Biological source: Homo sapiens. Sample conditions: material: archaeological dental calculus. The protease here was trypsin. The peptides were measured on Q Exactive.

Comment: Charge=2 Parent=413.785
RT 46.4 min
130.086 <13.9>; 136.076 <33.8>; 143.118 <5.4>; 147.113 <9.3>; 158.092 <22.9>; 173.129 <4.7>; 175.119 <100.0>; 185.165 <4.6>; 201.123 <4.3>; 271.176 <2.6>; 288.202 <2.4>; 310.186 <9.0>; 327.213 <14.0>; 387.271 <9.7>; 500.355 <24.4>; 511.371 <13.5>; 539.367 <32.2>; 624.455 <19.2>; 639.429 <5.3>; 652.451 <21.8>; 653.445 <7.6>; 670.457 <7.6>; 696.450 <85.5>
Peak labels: 143.118 is a2 | 158.092 is y1-NH3 | 175.119 is y1 | 271.176 is y2-NH3 | 288.202 is y2 | 310.186 is b3-NH3 | 327.213 is b3 | 387.271 is y3 | 500.355 is y4 | 511.371 is a5 | 539.367 is b5 | 624.455 is a6 | 639.429 is y5-NH3 | 652.451 is b6 | 696.450 is y6-NH3
Peptide: IGRLVLR (confidence 0.75)
Measured neutral mass: 825.555 Da